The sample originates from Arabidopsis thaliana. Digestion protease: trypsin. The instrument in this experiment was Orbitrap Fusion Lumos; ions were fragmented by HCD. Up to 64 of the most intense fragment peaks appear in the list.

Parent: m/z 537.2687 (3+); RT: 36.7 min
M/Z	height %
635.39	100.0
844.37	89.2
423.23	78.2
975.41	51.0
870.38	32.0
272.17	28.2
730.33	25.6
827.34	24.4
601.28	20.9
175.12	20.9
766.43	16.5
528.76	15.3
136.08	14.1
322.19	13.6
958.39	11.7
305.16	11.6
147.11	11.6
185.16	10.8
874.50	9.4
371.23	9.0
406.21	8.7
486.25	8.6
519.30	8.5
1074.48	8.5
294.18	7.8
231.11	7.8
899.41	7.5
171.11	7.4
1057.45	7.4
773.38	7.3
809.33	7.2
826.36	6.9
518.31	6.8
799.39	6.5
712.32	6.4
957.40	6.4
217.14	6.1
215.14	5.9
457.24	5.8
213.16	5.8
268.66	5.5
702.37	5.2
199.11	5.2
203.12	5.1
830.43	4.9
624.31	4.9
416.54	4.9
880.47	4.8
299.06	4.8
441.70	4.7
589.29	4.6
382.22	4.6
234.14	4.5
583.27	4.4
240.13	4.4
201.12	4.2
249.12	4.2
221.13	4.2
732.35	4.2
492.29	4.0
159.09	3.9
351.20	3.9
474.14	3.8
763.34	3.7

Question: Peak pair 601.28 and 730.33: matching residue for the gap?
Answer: Taking the difference yields 129.05, in agreement with glutamate (E), residue mass 129.04.

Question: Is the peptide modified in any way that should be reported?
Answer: Modifications to report: none.

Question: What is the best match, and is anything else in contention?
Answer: KEIDDENMVITFR, probability 99%

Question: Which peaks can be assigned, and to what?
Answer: 635.39 y(5); 844.37 b(7); 423.23 y(3); 975.41 b(8); 730.33 b(6); 827.34 b(7)-NH3; 601.28 b(5); 175.12 y(1); 766.43 y(6); 322.19 y(2); 958.39 b(8)-NH3; 305.16 y(2)-NH3; 185.16 int VI-CO; 371.23 b(3); 406.21 y(3)-NH3; 486.25 b(4); 519.30 y(4)-NH3; 1074.48 b(9); 231.11 int TF-H2O; 1057.45 b(9)-NH3; 826.36 b(7)-H2O; 518.31 y(4)-H2O; 712.32 b(6)-H2O; 957.40 b(8)-H2O; 215.14 int IT; 213.16 int VI; 268.66 y(4) 2+; 880.47 y(7); 583.27 b(5)-H2O; 240.13 b(2)-H2O; 249.12 int TF; 221.13 int TF-CO; 732.35 y(12)-H2O 2+; 474.14 int DDEN

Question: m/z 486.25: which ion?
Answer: The identity of the m/z 486.25 peak is b(4): the first 4 residues (KEID), charge 1+.